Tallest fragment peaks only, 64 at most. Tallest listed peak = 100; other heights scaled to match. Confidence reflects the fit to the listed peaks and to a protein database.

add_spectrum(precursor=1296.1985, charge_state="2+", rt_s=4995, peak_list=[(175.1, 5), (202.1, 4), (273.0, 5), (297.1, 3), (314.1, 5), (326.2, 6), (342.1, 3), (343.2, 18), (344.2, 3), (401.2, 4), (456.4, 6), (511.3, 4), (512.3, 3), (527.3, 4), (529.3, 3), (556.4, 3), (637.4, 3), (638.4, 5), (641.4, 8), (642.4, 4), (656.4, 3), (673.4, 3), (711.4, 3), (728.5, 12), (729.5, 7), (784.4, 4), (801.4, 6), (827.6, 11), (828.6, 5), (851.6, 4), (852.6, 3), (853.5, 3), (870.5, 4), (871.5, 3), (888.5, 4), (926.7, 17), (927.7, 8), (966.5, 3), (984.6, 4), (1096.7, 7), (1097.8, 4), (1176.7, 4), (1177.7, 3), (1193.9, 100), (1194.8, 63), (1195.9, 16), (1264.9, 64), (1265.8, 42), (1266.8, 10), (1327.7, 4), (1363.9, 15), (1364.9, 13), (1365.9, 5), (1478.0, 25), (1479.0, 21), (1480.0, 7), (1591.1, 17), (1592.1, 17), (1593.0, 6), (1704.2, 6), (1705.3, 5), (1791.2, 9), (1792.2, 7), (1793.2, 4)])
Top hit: NSASQGQQSLLNVAPGIVVSGQLPAR
Certainty: almost certain, 99%
PTMs: none | Chemical formula: C110H187N35O37 | Mass error: -0.1 ppm | Cleavages seen: 14 of 25 | Protein match: Uncharacterized protein (TGME49_226990, S8EXS4) | Species: Toxoplasma gondii | Residues whose order the peaks leave open: N1-S2, A3-Q7, P15-I17, G21-Q22, L23-R26
Peak identities:
b2	202.1
b4-H2O	342.1
b4-NH3	343.2
y4	456.4
b6-H2O	527.3
y6	641.4
y6 13C	642.4
b7-NH3	656.4
b7	673.4
y7-NH3	711.4
y7	728.5
y7 13C	729.5
b8-NH3	784.4
b8	801.4
y8	827.6
y8 13C	828.6
b9-H2O	870.5
b9	888.5
y9	926.7
y9 13C	927.7
b10-NH3	984.6
y12	1193.9
y12 13C	1194.8
y13	1264.9
y13 13C	1265.8
b13	1327.7
y14	1363.9
y14 13C	1364.9
y15	1478.0
y15 13C	1479.0
y16	1591.1
y16 13C	1592.1
y17	1704.2
y17 13C	1705.3
y18	1791.2
y18 13C	1792.2

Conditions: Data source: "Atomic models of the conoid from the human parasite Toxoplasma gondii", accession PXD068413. Taxonomy: Toxoplasma gondii. Cryo-EM structures of the Toxoplasma gondii conoid complexes were determined and conoid proteins identified. Proteomics of isolated conoid preparations (gel-separated, pooled sections) supported protein identification; a single run is deposited. Proteins were cut into peptides with trypsin. Spectrometer: Orbitrap Eclipse. The fragment scans are low resolution (about ±0.5 m/z).